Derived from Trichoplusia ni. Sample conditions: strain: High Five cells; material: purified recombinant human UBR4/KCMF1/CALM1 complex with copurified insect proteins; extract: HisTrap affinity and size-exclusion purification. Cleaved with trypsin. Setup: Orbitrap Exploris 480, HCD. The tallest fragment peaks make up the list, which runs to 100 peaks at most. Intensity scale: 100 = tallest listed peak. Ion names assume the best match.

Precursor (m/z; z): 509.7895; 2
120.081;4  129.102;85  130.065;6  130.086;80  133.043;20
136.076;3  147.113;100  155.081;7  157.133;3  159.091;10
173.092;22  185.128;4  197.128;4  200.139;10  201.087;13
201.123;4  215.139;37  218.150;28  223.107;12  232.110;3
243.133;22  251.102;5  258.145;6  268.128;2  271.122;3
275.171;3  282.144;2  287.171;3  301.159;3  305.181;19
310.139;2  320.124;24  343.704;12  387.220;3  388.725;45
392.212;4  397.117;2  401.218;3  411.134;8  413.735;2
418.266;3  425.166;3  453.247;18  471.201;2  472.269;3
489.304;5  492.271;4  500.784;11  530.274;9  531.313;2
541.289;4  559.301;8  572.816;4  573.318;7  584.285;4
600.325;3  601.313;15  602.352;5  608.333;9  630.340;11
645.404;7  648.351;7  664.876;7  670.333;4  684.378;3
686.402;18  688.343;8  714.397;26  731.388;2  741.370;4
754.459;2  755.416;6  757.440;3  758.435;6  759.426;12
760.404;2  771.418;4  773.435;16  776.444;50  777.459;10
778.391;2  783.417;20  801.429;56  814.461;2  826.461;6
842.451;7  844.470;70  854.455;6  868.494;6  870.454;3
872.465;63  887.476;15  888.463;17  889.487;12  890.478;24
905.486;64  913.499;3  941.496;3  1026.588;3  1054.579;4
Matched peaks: 147.11 is y1; 218.15 is y2; 305.18 is y3; 418.27 is y4; 489.30 is y5; 645.40 is y6; 776.44 is y7; 388.73 is y7 2+; 905.49 is y8; 453.25 is y8 2+; 243.13 is b2; 530.27 is b4; 601.31 is b5; 301.16 is b5 2+; 714.40 is b6; 801.43 is b7; 401.22 is b7 2+; 872.47 is b8; 129.10 is y1-H2O; 130.09 is y1-NH3; 200.14 is y2-H2O; 201.12 is y2-NH3; 287.17 is y3-H2O; 758.44 is y7-H2O; 887.48 is y8-H2O; 888.46 is y8-NH3; 584.29 is b5-NH3; 783.42 is b7-H2O; 392.21 is b7-H2O 2+; 854.46 is b8-H2O; 215.14 is a2; 573.32 is a5; 686.40 is a6; 773.44 is a7; 844.47 is a8; 500.78 is precursor-H2O 2+; 157.13 is internal-AL-CO; 185.13 is internal-AL; 472.27 is internal-MRAL
Best candidate: IEMRALSAK (very strong, 99%)
Theoretical neutral mass: 1017.5641 Da
Error: +0.3 ppm
Explained intensity: 72%
Cleavages seen: 8 of 8
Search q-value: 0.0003
Organism: Trichoplusia ni
Order taken from the database: none